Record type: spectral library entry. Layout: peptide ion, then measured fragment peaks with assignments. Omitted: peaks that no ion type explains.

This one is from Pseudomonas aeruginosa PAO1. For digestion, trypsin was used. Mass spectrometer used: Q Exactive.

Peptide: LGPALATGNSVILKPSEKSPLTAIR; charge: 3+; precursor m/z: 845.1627
moz 175.118 | y 4 | id y1; moz 185.128 | y 3 | id internal AL; moz 226.118 | y 18 | id internal GPA; moz 242.185 | y 4 | id internal LK;
moz 268.165 | y 14 | id b3; moz 282.180 | y 17 | id internal PAL; moz 311.207 | y 30 | id a4; moz 339.202 | y 28 | id b4;
moz 353.219 | y 9 | id internal PALA; moz 424.291 | y 26 | id a5; moz 452.287 | y 19 | id b5; moz 495.328 | y 9 | id a6;
moz 523.323 | y 12 | id b6; moz 599.842 | y 24 | id y11++; moz 624.367 | y 3 | id b7; moz 663.891 | y 10 | id y12++;
moz 670.428 | y 5 | id y6; moz 720.429 | y 3 | id y13++; moz 757.447 | y 15 | id y7; moz 776.969 | y 3 | id y14++;
moz 788.464 | y 24 | id y23+++; moz 807.469 | y 9 | id y24+++; moz 870.025 | y 10 | id y16++; moz 885.554 | y 4 | id y8;
moz 955.557 | y 31 | id y18++; moz 997.576 | y 4 | id y9-NH3; moz 1006.079 | y 65 | id y19++; moz 1032.603 | y 5 | id y20-H2O++;
moz 1033.091 | y 11 | id y20-NH3++; moz 1041.599 | y 100 | id y20++; moz 1089.619 | y 4 | id y21-NH3++; moz 1098.140 | y 32 | id y21++;
moz 1101.611 | y 4 | id y10; moz 1133.654 | y 12 | id y22++; moz 1198.674 | y 90 | id y11; moz 1326.774 | y 19 | id y12;
moz 1439.869 | y 16 | id y13; moz 1552.932 | y 8 | id y14
Confidence in the match: 99%

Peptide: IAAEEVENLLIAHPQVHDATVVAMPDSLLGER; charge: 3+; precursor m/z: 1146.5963
moz 256.164 | y 19 | id b3; moz 272.122 | y 8 | id internal AAE; moz 330.128 | y 16 | id internal AEE; moz 385.207 | y 17 | id b4;
moz 401.166 | y 17 | id internal AAEE; moz 514.249 | y 20 | id b5; moz 613.317 | y 23 | id b6; moz 674.381 | y 43 | id y6;
moz 839.371 | y 9 | id b8-NH3; moz 886.461 | y 100 | id y8; moz 969.483 | y 43 | id b9; moz 1017.502 | y 44 | id y9;
moz 1018.017 | y 34 | id y19++; moz 1068.048 | y 18 | id b20-NH3++; moz 1076.544 | y 8 | id b20++; moz 1077.544 | y 20 | id y20-H2O++;
moz 1082.568 | y 15 | id b10; moz 1083.571 | y 18 | id b10 isotope; moz 1086.544 | y 19 | id y20++; moz 1087.042 | y 28 | id y20++ isotope;
moz 1088.539 | y 83 | id y10; moz 1117.079 | y 16 | id b21-H2O++; moz 1122.059 | y 22 | id y21++; moz 1122.559 | y 43 | id y21++ isotope;
moz 1178.604 | y 19 | id y22++; moz 1187.604 | y 79 | id y11; moz 1195.645 | y 9 | id b11; moz 1211.130 | y 8 | id b23++;
moz 1235.150 | y 20 | id y23++; moz 1235.652 | y 55 | id y23++ isotope; moz 1286.671 | y 26 | id y12; moz 1387.728 | y 24 | id y13;
moz 1403.751 | y 17 | id b13; moz 1413.228 | y 25 | id y26++; moz 1413.734 | y 48 | id y26++ isotope; moz 1458.754 | y 36 | id y14;
moz 1462.764 | y 14 | id y27++; moz 1463.277 | y 33 | id y27++ isotope; moz 1573.783 | y 19 | id y15; moz 1574.790 | y 24 | id y15 isotope;
moz 1710.855 | y 21 | id y16; moz 2035.022 | y 25 | id y19
Confidence in the match: 99%

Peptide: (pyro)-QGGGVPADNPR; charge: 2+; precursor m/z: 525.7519
moz 84.045 | y 4 | id a1; moz 101.071 | y 1 | id immonium Q; moz 141.102 | y 3 | id internal PA-CO; moz 169.097 | y 2 | id internal PA;
moz 175.119 | y 4 | id y1; moz 198.087 | y 3 | id a3; moz 226.083 | y 4 | id b3; moz 255.109 | y 13 | id a4;
moz 255.146 | y 2 | id y2-NH3; moz 272.173 | y 6 | id y2; moz 283.104 | y 27 | id b4; moz 335.169 | y 38 | id y6++;
moz 354.177 | y 41 | id a5; moz 382.171 | y 4 | id b5; moz 386.214 | y 12 | id y3; moz 398.168 | y 3 | id internal PADN;
moz 501.243 | y 7 | id y4; moz 572.279 | y 7 | id y5; moz 669.332 | y 100 | id y6
Confidence in the match: 99%

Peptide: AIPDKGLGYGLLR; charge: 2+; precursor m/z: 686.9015
moz 136.076 | y 7 | id immonium Y; moz 157.134 | y 27 | id a2; moz 175.119 | y 11 | id y1; moz 185.092 | y 4 | id internal PD-CO;
moz 185.129 | y 5 | id b2; moz 213.088 | y 9 | id internal PD; moz 244.129 | y 5 | id internal DK; moz 341.181 | y 15 | id internal PDK;
moz 398.203 | y 5 | id internal PDKG; moz 458.309 | y 5 | id y4; moz 488.801 | y 23 | id y9++; moz 511.288 | y 5 | id internal PDKGL;
moz 546.313 | y 7 | id y10++; moz 585.833 | y 10 | id y11-H2O++; moz 594.840 | y 100 | id y11++; moz 621.368 | y 2 | id y5;
moz 678.394 | y 20 | id y6; moz 791.485 | y 8 | id y7; moz 848.497 | y 37 | id y8; moz 976.597 | y 11 | id y9;
moz 1091.622 | y 6 | id y10; moz 1188.674 | y 30 | id y11
Confidence in the match: 99%